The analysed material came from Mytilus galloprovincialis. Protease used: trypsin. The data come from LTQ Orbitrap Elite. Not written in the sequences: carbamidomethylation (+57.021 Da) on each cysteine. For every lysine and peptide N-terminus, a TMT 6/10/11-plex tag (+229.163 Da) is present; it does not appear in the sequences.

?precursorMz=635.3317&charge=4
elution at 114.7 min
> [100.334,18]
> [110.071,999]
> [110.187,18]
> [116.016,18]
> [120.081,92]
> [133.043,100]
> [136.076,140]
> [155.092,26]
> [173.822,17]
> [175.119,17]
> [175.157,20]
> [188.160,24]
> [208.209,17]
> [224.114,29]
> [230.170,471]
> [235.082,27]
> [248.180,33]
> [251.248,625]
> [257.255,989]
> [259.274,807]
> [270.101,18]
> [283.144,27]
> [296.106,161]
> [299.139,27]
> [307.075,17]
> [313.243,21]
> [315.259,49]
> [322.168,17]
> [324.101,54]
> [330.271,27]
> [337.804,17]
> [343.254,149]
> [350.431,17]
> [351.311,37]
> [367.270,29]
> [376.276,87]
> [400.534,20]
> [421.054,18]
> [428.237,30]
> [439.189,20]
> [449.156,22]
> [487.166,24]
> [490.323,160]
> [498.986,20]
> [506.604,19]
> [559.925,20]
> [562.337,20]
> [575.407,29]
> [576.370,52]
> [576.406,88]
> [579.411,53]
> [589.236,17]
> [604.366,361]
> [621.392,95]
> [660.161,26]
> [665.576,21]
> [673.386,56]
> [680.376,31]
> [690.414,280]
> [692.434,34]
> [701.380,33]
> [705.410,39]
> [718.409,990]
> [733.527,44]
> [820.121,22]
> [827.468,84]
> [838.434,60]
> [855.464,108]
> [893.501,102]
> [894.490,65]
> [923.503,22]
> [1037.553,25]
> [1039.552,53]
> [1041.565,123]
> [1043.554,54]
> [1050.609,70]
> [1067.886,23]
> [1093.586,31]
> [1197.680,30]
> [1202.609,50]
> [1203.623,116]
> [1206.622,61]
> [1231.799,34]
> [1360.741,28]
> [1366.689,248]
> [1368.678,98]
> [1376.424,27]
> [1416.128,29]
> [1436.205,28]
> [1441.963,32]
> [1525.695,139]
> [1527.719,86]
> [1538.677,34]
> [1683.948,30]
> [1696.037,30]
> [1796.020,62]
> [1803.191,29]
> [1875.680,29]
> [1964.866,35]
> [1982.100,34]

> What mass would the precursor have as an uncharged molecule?
M = (m/z − 1.00728) × 4 = 2537.298 Da.

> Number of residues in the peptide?
14 residues in total.

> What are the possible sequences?
* LFNNHCYYFSDDKK (confidence 0.99)

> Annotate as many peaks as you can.
| m/z | ion |
|---|---|
| 376.276 | y1 +K |
| 733.527 | y2 +K |
| 367.270 | y2 2+ |
| 1197.680 | y6 |
| 1360.741 | y7 +Y |
| 343.254 | b1 +L |
| 490.323 | b2 +F |
| 604.366 | b3 +N |
| 718.409 | b4 +N |
| 855.464 | b5 +H |
| 428.237 | b5 2+ |
| 701.380 | b4-NH3 |
| 838.434 | b5-NH3 |
| 315.259 | a1 |
| 576.370 | a3 |
| 690.414 | a4 |
| 827.468 | a5 |
| 487.166 | int(CYY) |
| 110.071 | imm. H |
| 120.081 | imm. F |
| 133.043 | imm. C(cam) |
| 136.076 | imm. Y |
| 230.170 | whole tag |

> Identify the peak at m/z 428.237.
That peak, m/z 428.237, is b5 2+: the first 5 residues (LFNNH), charge 2+.

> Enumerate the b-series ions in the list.
b1, b2, b3, b4 and b5.

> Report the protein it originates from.
C-type lectin domain-containing protein (MGAL_10B066371, A0A8B6DQ42), residues 54 to 67.